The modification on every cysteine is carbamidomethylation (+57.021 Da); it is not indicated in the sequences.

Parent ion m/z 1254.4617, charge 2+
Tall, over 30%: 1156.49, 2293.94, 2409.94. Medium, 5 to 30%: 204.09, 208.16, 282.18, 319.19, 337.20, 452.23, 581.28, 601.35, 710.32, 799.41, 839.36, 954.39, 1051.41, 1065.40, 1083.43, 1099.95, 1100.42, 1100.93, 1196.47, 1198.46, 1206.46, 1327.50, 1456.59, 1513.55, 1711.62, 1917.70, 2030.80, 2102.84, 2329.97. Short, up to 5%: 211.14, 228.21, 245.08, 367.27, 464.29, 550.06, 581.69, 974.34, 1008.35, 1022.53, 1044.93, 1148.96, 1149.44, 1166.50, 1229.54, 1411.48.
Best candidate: LPALS(+79.97)HS(+79.97)EGEEDEDEEEDEGK(+4.03), probability 99%
Monoisotopic mass: 2506.9088 Da | Precursor mass error: +0.0 ppm | Measured neutral mass: 2506.909 Da | Order taken from the database: L1-P2, L4-E8, G9-E10, G20-K21
Ion assignments: 208.16 (y2), 337.20 (y3), 452.23 (y4), 581.28 (y5), 710.32 (y6), 839.36 (y7), 954.39 (y8), 1083.43 (y9), 1198.46 (y10), 1327.50 (y11), 1513.55 (y13), 211.14 (b2), 282.18 (b3), 319.19 (y3-H2O), 1711.62 (y15-H3PO4), 1008.35 (y17-H3PO4²⁺), 1100.42 (y19-H3PO4²⁺), 464.29 (b5-H3PO4), 601.35 (b6-H3PO4), 1456.59 (b13-H3PO4)

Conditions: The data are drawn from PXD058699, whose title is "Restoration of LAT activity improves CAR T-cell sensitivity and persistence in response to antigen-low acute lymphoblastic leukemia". Sample species: Homo sapiens. enzyme=trypsin. For these measurements the instrument was Q Exactive HF-X. The software merged each recognised isotope cluster into one peak at charge 1.